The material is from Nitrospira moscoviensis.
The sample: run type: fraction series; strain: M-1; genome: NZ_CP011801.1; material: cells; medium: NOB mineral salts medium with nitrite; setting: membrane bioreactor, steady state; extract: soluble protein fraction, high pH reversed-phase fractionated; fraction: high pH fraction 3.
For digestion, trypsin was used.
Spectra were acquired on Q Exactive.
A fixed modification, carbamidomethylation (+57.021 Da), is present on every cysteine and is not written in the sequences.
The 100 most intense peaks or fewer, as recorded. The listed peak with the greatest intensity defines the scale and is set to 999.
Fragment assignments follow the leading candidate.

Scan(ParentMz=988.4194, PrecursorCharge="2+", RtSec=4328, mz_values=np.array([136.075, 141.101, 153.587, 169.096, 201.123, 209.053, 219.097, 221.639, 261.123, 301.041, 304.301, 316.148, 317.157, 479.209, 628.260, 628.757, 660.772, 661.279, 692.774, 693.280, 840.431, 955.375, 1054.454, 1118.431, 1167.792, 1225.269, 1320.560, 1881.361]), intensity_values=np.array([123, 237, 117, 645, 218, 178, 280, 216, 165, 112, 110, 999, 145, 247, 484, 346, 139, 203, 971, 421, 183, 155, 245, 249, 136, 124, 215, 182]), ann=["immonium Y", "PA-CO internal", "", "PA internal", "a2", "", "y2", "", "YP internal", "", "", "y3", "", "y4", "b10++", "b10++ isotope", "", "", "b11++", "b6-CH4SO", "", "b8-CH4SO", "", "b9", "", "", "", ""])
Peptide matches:
- DLDEM[+15.9949]HDFVHEIYPAE (confidence 90%)
Elemental formula: C87H122N20O31S | Monoisotopic mass: 1974.8306 Da | Share of listed intensity explained: 71% | Cleavages seen: 6 of 15 | From protein: DUF3209 domain-containing protein (NITMOv2_1591, A0A0K2GAP3) | Protein's organism: Nitrospira moscoviensis | Precursor neutral mass: 1974.824 Da | Order not fixed by the main ion series: D1-V9, A15-E16